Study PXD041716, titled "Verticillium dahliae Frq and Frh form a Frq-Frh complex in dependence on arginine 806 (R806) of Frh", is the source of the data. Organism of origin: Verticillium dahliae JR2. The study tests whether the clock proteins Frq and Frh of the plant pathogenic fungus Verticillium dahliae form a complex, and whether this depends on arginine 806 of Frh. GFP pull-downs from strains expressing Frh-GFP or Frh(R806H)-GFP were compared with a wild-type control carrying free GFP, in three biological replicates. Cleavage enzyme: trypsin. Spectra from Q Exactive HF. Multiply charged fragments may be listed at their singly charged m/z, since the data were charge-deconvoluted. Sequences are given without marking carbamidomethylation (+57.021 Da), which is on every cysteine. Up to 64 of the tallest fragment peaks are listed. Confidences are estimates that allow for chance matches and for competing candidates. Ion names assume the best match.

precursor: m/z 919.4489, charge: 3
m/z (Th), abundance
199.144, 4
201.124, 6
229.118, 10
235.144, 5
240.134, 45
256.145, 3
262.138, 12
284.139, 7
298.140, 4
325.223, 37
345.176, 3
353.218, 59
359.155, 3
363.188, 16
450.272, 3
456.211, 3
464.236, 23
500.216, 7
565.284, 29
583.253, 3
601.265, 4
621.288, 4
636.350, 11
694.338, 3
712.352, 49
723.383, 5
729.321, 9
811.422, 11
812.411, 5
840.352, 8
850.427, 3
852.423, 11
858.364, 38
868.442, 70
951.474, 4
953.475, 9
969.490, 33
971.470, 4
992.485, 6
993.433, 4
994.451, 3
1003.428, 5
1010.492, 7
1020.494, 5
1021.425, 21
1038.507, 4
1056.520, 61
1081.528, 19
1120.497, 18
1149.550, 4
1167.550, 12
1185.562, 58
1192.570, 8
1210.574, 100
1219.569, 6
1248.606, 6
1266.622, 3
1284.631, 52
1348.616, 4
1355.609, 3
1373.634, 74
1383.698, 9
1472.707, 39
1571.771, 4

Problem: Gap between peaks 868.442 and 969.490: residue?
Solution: Observed difference: 101.048. Matching residue: threonine (T). Residue mass: 101.048.

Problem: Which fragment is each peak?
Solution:
199.144  int VV
201.124  int VE-CO
229.118  int VE
240.134  b3
256.145  int PW-CO
262.138  y2
284.139  int PW
325.223  a4
345.176  y3-H2O
353.218  b4
359.155  int ETGA
363.188  y3
450.272  b5
464.236  y4
500.216  int PWSE
565.284  y5
601.265  int PWSET
636.350  b6
694.338  y6-H2O
712.352  y6
723.383  b7
811.422  y7
850.427  y8-H2O
852.423  b8
868.442  y8
951.474  y9-H2O
953.475  b9
969.490  y9
992.485  b10-H2O
1010.492  b10
1038.507  y10-H2O
1056.520  y10
1081.528  b11
1167.550  y11-H2O
1185.562  y11
1192.570  b12-H2O
1210.574  b12
1266.622  y12-H2O
1284.631  y12
1373.634  b13
1383.698  y13
1472.707  b14
1571.771  b15

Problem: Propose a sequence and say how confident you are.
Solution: PAAIPWSETGAEYVVESTGVFTTTDK
Estimated confidence: 99%

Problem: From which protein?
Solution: Glyceraldehyde-3-phosphate dehydrogenase (BJF96_g223, A0A2J8EG89), residues 82 to 107 (other genes whose proteins hold it: 6).